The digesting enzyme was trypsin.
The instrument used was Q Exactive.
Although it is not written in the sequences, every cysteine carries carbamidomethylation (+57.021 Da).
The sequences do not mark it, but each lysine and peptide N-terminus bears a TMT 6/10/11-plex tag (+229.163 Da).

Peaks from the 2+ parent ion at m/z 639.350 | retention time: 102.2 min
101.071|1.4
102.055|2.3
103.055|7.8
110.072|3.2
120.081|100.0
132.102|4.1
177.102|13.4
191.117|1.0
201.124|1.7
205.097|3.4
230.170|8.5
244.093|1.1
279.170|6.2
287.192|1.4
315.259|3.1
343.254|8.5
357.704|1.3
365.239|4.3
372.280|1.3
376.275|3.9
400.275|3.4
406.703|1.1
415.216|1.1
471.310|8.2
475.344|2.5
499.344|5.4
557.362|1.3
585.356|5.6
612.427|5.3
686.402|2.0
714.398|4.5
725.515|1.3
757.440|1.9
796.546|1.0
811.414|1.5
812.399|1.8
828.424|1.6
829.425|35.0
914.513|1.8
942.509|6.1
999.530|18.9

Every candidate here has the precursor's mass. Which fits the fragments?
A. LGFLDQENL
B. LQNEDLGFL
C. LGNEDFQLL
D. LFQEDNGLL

B, sequence LQNEDLGFL. Matched b and y ions: 3 for A, 9 for B, 3 for C and 2 for D.

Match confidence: 0.99
Ions assigned: imm Q at 101.071, imm E at 102.055, imm F at 120.081, y1 at 132.102, internal-GF-CO at 177.102, internal-GF at 205.097, whole tag at 230.170, internal-NE at 244.093, y2 at 279.170, a1 at 315.259, b1 at 343.254, b2 at 471.310, a3 at 557.362, b3 at 585.356, a4 at 686.402, b4 at 714.398, b5-H2O at 811.414, b5-NH3 at 812.399, b5 at 829.425, a6 at 914.513, b6 at 942.509, b7 at 999.530